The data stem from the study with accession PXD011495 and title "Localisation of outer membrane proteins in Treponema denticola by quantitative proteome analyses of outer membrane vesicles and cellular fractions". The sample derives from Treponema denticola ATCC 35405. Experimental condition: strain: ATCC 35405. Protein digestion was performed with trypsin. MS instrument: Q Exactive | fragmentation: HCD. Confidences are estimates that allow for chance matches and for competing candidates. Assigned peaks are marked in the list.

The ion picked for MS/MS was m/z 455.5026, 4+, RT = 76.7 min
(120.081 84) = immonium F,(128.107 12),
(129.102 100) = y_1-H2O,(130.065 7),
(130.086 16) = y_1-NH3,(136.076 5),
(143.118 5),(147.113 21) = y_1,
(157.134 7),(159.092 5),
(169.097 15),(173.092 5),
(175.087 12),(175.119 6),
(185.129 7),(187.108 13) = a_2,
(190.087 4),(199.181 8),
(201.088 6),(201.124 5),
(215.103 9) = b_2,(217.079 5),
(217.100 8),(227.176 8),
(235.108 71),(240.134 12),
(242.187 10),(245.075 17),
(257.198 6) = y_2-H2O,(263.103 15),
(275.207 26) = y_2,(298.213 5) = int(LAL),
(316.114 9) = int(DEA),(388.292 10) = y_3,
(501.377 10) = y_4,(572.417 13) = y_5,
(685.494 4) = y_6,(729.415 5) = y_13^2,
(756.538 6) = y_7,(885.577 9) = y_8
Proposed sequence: VDFDEAEKEALALIKK (99%)
Molecular formula: C82H135N19O27
Precursor error: +2.1 ppm
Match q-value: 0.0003
From protein: Signal peptidase I (TDE_2219, Q73KJ9)
Position in protein: 333-348
Species: Treponema denticola
Precursor neutral mass: 1817.981 Da
Stretches of unproven order: V1-D2, D4-K8